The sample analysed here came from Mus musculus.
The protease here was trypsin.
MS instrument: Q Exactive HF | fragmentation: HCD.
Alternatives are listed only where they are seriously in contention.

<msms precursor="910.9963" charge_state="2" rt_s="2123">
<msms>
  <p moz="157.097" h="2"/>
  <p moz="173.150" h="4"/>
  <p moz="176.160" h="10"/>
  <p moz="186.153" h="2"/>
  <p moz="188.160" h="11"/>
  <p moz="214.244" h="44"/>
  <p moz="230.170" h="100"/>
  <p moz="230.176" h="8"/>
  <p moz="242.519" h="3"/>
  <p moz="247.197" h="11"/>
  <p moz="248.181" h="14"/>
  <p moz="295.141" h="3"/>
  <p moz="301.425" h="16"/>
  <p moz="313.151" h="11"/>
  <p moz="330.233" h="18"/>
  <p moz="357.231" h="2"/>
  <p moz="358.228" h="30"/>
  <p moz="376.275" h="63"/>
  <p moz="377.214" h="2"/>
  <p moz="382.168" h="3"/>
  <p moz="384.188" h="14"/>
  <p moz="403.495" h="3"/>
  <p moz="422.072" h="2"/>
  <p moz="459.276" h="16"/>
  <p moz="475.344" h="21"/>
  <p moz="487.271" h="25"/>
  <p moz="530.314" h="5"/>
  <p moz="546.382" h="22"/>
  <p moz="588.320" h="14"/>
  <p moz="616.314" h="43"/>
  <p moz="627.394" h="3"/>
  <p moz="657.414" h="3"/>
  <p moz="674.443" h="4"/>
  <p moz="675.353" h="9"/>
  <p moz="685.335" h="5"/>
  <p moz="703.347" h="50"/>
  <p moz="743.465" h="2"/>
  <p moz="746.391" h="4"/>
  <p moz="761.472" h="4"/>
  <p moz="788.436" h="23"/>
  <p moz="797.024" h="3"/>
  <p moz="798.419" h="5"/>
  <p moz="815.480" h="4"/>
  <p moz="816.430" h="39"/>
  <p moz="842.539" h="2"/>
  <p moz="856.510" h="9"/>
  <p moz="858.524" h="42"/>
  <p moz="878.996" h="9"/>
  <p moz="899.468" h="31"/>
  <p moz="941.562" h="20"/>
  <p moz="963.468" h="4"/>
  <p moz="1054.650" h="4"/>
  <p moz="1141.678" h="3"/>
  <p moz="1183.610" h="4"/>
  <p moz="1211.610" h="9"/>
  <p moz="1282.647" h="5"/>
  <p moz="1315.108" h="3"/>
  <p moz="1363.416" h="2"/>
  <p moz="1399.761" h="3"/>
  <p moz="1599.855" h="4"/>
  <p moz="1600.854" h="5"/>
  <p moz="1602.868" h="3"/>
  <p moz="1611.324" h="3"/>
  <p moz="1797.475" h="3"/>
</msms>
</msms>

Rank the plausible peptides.
[TMT6plex]-QEESLM[Oxidation]PSQAVK[TMT6plex] (99%)

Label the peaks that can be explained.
[(230.170, "tag ion"), (295.141, "int(PSQ-H2O)"), (313.151, "int(PSQ)"), (330.233, "a1"), (358.228, "b1"), (376.275, "y1"), (384.188, "int(PSQA)"), (459.276, "a2"), (475.344, "y2"), (487.271, "b2"), (546.382, "y3"), (588.320, "a3"), (616.314, "b3"), (657.414, "y4-NH3"), (674.443, "y4"), (675.353, "a4"), (685.335, "b4-H2O"), (703.347, "b4"), (743.465, "y5-H2O"), (761.472, "y5"), (788.436, "a5"), (798.419, "b5-H2O"), (816.430, "b5"), (858.524, "y6"), (878.996, "precursor-CH4SO(2+)"), (899.468, "b6-CH4SO"), (941.562, "y7-CH4SO"), (963.468, "b6"), (1054.650, "y8-CH4SO"), (1141.678, "y9-CH4SO"), (1211.610, "b9-CH4SO"), (1282.647, "b10-CH4SO"), (1399.761, "y11-CH4SO")]

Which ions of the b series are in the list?
b1, b2, b3, b4, b5 and b6.

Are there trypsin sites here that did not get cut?
Count: 0.